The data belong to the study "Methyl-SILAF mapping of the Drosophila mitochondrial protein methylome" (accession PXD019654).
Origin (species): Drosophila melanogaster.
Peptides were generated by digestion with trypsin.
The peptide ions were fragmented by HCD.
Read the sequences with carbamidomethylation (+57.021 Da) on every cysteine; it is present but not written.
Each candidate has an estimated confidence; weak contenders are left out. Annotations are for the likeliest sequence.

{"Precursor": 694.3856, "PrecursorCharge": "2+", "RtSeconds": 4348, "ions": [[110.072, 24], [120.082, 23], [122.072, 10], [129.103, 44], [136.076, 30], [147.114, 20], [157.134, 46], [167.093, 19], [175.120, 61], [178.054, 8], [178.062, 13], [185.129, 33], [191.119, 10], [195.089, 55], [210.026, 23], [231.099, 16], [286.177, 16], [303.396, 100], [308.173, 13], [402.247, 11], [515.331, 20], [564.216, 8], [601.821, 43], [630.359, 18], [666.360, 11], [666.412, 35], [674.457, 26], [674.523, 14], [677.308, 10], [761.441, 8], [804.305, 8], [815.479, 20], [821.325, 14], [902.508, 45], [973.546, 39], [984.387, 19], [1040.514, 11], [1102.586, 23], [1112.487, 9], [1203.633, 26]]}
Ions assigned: 175.120 = y1 +R, 402.247 = y3 +LN, 515.331 = y4 +I, 630.359 = y5 +D, 815.479 = y7 +GK, 902.508 = y8 +S, 973.546 = y9 +A, 1102.586 = y10 +E, 1203.633 = y11 +T, 185.129 = b2 +AI, 286.177 = b3 +T, 157.134 = a2
Top hit: AITEASGKDILNR
Estimated confidence: 99%
Molecular formula: C58H102N18O21; Monoisotopic mass: 1386.7467 Da; Error: +7.2 ppm; Cleavages seen: 9 of 12; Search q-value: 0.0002; Order not fixed by the main ion series: A1-I2, G7-K8, L11-N12